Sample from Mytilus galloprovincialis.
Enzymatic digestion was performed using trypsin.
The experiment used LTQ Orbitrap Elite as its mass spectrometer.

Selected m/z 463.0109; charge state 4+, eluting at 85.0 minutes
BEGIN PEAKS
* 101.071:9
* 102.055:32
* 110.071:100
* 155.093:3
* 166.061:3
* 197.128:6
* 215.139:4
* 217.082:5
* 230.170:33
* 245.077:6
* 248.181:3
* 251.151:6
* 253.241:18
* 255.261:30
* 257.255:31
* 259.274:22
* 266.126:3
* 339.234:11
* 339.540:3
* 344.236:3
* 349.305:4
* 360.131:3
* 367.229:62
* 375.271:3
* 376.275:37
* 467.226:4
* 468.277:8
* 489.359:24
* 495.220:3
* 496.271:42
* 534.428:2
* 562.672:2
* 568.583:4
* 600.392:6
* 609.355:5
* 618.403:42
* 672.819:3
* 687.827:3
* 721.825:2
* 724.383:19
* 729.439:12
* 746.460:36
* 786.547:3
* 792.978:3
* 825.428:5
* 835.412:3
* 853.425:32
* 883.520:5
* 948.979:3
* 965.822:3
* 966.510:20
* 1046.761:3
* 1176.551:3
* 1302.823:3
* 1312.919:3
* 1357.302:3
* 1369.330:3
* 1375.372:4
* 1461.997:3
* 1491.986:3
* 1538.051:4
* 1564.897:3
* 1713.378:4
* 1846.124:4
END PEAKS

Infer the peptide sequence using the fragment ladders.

The neutral mass is 1848.014 Da for the 4+ precursor at m/z 463.0109.

y-ion series, C-terminus onward, starting at 19.018 (water plus a proton):
y1 376.275: +357.257 = K(+229.16)
y2 489.359: +113.084 = L/I
y3 618.403: +129.044 = E
y4 746.460: +128.057 = Q
y5 883.520: +137.060 = H
Step from the last y ion to MH+: 965.50 = an unresolved gap

b series, N-terminal end first, starting from the mass of a proton (1.007):
b1 367.229: +366.222 = H with the terminal +229.16
b2 496.271: +129.042 = E
b3 609.355: +113.084 = L/I
b4 724.383: +115.028 = D
b5 853.425: +129.042 = E
b6 966.510: +113.085 = L/I

Peptide: [+229.1629]-HEIDELHQEIK[+229.1629] | calculated mass: 1848.015 Da. The steps do not tell L from I, so the letters chosen there are not shown by the ladders.

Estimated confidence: 99%
Marked peaks:
m/z 376.275: y1 +K[+229.1629]
m/z 489.359: y2 +I
m/z 618.403: y3 +E
m/z 746.460: y4 +Q
m/z 883.520: y5 +H
m/z 367.229: b1 +[+229.1629]-H
m/z 496.271: b2 +E
m/z 609.355: b3 +I
m/z 724.383: b4 +D
m/z 853.425: b5 +E
m/z 966.510: b6 +L
m/z 600.392: y3-H2O
m/z 729.439: y4-NH3
m/z 835.412: b5-H2O
m/z 339.234: a1
m/z 468.277: a2
m/z 825.428: a5
m/z 217.082: int(DE-CO)
m/z 245.077: int(DE)
m/z 251.151: int(LH)
m/z 266.126: int(HQ)
m/z 495.220: int(DELH)
m/z 101.071: imm Q
m/z 102.055: imm E
m/z 110.071: imm H
m/z 230.170: whole tag